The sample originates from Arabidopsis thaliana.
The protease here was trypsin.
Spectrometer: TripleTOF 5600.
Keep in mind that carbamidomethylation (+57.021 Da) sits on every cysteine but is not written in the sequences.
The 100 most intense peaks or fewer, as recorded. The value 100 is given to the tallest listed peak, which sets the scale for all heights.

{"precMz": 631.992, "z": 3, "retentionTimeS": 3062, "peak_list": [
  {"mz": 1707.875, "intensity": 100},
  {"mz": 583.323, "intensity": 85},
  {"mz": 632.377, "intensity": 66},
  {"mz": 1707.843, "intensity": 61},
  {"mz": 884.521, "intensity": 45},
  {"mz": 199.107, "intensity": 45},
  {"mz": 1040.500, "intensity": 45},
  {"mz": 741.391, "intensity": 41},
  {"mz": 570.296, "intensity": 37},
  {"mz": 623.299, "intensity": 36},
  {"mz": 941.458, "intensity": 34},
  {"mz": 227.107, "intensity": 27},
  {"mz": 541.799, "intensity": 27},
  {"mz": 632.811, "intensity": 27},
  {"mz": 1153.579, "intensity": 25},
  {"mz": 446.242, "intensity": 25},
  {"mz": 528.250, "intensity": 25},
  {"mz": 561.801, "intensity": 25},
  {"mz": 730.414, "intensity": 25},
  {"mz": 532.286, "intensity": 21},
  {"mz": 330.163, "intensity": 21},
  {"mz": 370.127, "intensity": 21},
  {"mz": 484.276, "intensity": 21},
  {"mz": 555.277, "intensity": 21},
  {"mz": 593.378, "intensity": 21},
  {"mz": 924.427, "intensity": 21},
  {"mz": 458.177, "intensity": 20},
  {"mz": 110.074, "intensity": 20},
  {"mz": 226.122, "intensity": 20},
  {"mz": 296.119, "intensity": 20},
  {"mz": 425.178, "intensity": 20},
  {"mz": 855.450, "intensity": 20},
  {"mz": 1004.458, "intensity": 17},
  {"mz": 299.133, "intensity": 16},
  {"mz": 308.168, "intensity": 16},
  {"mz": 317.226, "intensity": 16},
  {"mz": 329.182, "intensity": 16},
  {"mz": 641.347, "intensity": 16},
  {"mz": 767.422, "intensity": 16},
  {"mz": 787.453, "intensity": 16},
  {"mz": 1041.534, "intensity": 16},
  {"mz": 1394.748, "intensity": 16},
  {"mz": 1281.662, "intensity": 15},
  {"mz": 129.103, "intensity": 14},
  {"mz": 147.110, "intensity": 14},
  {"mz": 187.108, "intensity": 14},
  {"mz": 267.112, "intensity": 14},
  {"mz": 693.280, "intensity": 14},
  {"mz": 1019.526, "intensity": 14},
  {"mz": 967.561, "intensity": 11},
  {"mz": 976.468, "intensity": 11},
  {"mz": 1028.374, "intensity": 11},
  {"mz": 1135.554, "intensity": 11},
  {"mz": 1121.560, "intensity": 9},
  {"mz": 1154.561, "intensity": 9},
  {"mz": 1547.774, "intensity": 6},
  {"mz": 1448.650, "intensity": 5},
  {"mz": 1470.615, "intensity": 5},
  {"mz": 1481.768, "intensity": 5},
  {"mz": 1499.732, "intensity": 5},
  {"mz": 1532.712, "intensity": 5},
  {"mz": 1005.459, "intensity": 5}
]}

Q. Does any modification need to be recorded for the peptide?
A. No, there is none to report.

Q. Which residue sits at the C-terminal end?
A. K = lysine.

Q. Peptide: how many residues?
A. It contains 18 residues.

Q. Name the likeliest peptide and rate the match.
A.
1) VSPESIQLVSEHAAANNK, very strong

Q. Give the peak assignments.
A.
* 1707.875 = y16
* 1040.500 = y10
* 741.391 = b7
* 941.458 = y9
* 1153.579 = y11
* 446.242 = y4
* 555.277 = int. PESIQ
* 924.427 = y9-NH3
* 110.074 = immonium H
* 425.178 = int. SEHA
* 329.182 = int. SIQ
* 641.347 = y12++
* 1394.748 = y13
* 1281.662 = y12
* 129.103 = y1-H2O
* 147.110 = y1
* 187.108 = b2
* 1481.768 = y14

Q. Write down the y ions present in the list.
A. y1, y4, y9, y10, y11, y12, y13, y14 and y16.

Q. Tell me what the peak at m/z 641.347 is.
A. Peak at m/z 641.347, assigned y12++: the last 12 residues (QLVSEHAAANNK), charge 2+.